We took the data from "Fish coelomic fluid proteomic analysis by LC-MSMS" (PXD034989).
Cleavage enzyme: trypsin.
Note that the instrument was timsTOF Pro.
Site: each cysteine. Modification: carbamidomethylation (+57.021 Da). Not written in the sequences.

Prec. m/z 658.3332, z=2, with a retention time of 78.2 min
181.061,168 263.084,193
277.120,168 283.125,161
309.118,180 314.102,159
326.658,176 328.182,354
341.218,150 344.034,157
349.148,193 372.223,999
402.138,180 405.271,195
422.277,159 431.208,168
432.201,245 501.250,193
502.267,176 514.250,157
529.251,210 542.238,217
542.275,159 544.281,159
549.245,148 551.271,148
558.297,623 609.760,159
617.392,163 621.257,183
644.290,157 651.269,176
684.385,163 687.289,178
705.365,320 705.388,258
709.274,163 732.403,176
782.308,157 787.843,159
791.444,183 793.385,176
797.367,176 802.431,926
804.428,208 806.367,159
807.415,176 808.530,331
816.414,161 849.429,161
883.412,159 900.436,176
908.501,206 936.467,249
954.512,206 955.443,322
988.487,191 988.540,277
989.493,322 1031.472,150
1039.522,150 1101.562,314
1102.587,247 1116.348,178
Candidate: DVLADPFWPQK 0.90
Elemental formula: C63H90N14O17
Calculated monoisotopic mass: 1314.6608 Da
Mass error: -6.8 ppm
Bonds covered: 6 of 10
Protein: Collagenase NC10/endostatin domain-containing protein (A0A8C9XWA3)
Protein positions: 132-142
Observed mass: 1314.652 Da
Peak annotations: 328.182 (b3) | 372.223 (y3) | 431.208 (internal-PFW) | 514.250 (b5) | 542.275 (y9-H2O 2+) | 558.297 (y4) | 705.365 (y5) | 802.431 (y6) | 900.436 (y7-NH3) | 988.487 (y8) | 1101.562 (y9)